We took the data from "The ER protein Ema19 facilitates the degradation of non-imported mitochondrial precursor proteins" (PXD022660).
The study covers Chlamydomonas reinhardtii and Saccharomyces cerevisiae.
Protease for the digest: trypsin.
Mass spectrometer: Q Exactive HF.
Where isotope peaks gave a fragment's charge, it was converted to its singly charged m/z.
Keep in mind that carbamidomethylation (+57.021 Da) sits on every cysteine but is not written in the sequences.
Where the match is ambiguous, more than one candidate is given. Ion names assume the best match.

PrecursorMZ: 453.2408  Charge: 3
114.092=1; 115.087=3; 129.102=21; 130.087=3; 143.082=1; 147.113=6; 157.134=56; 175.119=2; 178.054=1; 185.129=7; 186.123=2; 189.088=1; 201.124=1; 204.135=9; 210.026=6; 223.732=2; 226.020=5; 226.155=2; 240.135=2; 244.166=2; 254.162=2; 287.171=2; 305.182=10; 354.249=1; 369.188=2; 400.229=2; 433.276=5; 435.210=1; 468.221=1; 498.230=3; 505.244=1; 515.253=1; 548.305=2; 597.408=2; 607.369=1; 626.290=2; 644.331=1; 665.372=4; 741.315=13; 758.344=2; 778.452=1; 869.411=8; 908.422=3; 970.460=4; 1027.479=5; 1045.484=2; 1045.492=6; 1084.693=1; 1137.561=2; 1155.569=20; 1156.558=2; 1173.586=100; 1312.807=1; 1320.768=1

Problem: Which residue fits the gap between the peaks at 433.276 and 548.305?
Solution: The distance between the peaks is 115.029, which fits the residue mass of aspartate (D), 115.027.

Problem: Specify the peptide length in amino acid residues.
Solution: It has 12 residues.

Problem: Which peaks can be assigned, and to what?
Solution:
129.102 y1-H2O
130.087 y1-NH3
147.113 y1
157.134 a2
185.129 b2
186.123 y2-H2O
204.135 y2
254.162 int(PR)
287.171 y3-H2O
305.182 y3
369.188 int(PRD)
433.276 y4
498.230 int(PRDE)
548.305 y5
626.290 int(PRDEQ)
741.315 int(PRDEQD)
1137.561 b10-NH3
1155.569 y10-H2O
1156.558 y10-NH3
1173.586 y10

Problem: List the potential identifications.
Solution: AIPRDEQDKTGK
Chance of being right: 99%

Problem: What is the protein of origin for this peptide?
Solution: Nuclear polyadenylated RNA-binding protein 4 (HRP1, Q99383, Saccharomyces cerevisiae), residues 233 to 244.

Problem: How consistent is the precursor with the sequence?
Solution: Error in ppm: +0.6 (calculated m/z 453.2405).